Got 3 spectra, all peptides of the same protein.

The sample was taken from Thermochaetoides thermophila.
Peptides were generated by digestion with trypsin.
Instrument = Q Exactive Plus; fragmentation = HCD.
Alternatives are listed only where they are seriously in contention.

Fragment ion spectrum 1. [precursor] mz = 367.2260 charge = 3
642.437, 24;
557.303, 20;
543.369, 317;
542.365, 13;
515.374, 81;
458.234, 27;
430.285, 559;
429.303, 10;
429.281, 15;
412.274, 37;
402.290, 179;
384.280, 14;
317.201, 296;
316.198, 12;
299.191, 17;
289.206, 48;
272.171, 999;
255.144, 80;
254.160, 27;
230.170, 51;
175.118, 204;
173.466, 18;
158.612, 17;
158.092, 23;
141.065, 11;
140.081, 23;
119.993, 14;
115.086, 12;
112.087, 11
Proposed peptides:
- [+229.1629]-SLLVADPR (confident)
Interpreted peaks: 112.087 -> imm R-NH3, 158.092 -> y1-NH3+, 175.118 -> y1+, 230.170 -> whole tag, 254.160 -> y2-H2O+, 255.144 -> y2-NH3+, 272.171 -> y2+, 289.206 -> a1+, 317.201 -> b1+, 402.290 -> a2+, 412.274 -> b2-H2O+, 430.285 -> b2+, 458.234 -> y4+, 515.374 -> a3+, 543.369 -> b3+, 557.303 -> y5+, 642.437 -> b4+

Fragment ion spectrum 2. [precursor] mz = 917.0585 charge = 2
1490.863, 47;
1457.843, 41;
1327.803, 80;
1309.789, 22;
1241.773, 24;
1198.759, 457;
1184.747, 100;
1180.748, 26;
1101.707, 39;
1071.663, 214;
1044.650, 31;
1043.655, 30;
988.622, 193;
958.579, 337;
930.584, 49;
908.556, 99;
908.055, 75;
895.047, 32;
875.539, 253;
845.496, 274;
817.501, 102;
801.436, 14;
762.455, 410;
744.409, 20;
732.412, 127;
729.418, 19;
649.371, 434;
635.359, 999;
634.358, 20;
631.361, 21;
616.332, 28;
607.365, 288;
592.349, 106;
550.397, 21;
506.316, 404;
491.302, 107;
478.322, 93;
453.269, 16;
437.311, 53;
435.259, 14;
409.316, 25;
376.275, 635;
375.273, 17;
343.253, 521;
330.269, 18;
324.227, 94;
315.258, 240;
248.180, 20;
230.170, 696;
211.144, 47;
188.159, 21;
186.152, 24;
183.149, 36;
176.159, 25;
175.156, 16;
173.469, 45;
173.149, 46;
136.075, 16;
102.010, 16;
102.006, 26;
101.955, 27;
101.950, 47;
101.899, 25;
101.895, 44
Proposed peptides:
- [+229.1629]-LYEPILILGTDK[+229.1629] (confident)
Interpreted peaks: 136.075 -> imm Y, 183.149 -> internal PI-CO, 211.144 -> internal PI, 230.170 -> whole tag, 315.258 -> a1+, 324.227 -> internal PIL, 343.253 -> b1+, 376.275 -> y1+, 437.311 -> internal PILI, 453.269 -> internal EPIL, 478.322 -> a2+, 491.302 -> y2+, 506.316 -> b2+, 550.397 -> internal PILIL, 592.349 -> y3+, 607.365 -> a3+, 631.361 -> y4-H2O+, 635.359 -> b3+, 649.371 -> y4+, 732.412 -> b4+, 762.455 -> y5+, 817.501 -> a5+, 845.496 -> b5+, 875.539 -> y6+, 908.055 -> prec-H2O++, 908.556 -> prec-H2O++ iso1, 930.584 -> a6+, 958.579 -> b6+, 988.622 -> y7+, 1071.663 -> b7+, 1101.707 -> y8+, 1180.748 -> y9-H2O+, 1184.747 -> b8+, 1198.759 -> y9+, 1241.773 -> b9+, 1309.789 -> y10-H2O+, 1327.803 -> y10+, 1457.843 -> b11+, 1490.863 -> y11+

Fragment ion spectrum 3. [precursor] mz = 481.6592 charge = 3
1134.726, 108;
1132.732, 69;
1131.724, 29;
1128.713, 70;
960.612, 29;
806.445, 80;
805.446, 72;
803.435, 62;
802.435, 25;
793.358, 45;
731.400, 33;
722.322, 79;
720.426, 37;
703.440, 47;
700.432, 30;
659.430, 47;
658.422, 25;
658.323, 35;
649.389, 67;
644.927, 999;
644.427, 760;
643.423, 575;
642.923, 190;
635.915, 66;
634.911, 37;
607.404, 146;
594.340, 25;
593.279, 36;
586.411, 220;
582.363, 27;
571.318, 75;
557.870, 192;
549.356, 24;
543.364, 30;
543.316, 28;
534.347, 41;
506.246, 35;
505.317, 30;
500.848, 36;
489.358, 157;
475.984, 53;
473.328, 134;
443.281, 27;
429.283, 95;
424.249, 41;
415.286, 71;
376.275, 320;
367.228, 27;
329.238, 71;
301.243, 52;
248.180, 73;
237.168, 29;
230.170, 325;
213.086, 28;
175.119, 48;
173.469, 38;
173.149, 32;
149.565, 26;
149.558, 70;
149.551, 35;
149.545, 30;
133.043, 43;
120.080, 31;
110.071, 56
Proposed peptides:
- [+229.1629]-VNGK[+229.1629]PLK[+229.1629] (probable)
Interpreted peaks: 230.170 -> whole tag, 301.243 -> a1+, 329.238 -> b1+, 376.275 -> y1+, 415.286 -> a2+, 429.283 -> b4++, 443.281 -> b2+, 475.984 -> prec-NH3+++, 489.358 -> y2+, 500.848 -> y5++, 534.347 -> b6++, 549.356 -> y6-NH3++, 557.870 -> y6++, 586.411 -> y3+
Probably co-isolated: [+229.1629]-EM[+15.9949]SEAC[+57.0215]LK[+229.1629]/3 at m/z 481.25, with 506.246 -> b2+, 593.279 -> b3+, 649.389 -> y3+, 720.426 -> y4+, 722.322 -> b4+, 793.358 -> b5+

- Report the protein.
  40S ribosomal protein S16-like protein (CTHT_0054540, G0SBR7, Chaetomium thermophilum).

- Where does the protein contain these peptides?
  VNGKPLK (31-37), LYEPILILGTDK (48-59), SLLVADPR (115-122).

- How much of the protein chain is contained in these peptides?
  That is 27 of 143 residues, so 19%.